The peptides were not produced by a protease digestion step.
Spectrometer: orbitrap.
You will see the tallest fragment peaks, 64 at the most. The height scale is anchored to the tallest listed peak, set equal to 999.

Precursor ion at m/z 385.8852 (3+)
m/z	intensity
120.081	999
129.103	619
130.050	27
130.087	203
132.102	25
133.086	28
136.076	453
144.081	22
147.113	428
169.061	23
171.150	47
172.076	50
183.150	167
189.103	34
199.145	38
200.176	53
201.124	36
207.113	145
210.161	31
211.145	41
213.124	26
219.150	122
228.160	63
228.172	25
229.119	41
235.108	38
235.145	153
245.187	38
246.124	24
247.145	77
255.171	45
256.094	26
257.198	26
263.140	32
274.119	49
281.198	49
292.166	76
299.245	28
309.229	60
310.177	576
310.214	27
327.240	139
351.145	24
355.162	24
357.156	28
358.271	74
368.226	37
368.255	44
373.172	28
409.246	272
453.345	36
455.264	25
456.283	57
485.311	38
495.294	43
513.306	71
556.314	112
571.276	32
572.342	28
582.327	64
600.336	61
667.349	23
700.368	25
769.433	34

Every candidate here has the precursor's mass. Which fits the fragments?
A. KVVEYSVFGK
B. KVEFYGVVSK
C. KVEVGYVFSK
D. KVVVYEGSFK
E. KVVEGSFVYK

Answer: E
Matched b and y ions stand at 6 for A, 3 for B, 5 for C, 3 for D and 10 for E.

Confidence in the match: very strong, 99%
Fragment matches: y1 147.113, y2 310.177, y3 409.246, y4 556.314, y6 700.368, b2 228.172, b3 327.240, b4 456.283, b5 513.306, b6 600.336, y1-H2O 129.103, y1-NH3 130.087, y2-H2O 292.166, b2-H2O 210.161, b2-NH3 211.145, b3-H2O 309.229, b3-NH3 310.214, b5-H2O 495.294, b6-H2O 582.327, a2 200.176, a3 299.245, a5 485.311, a6 572.342, internal VV-CO 171.150, internal VV 199.145, internal VE-CO 201.124, internal SF-CO 207.113, internal FV-CO 219.150, internal VE 229.119, internal SF 235.108, internal VY-CO 235.145, internal FV 247.145, internal VY 263.140, internal VEGS 373.172, immonium F 120.081, immonium Y 136.076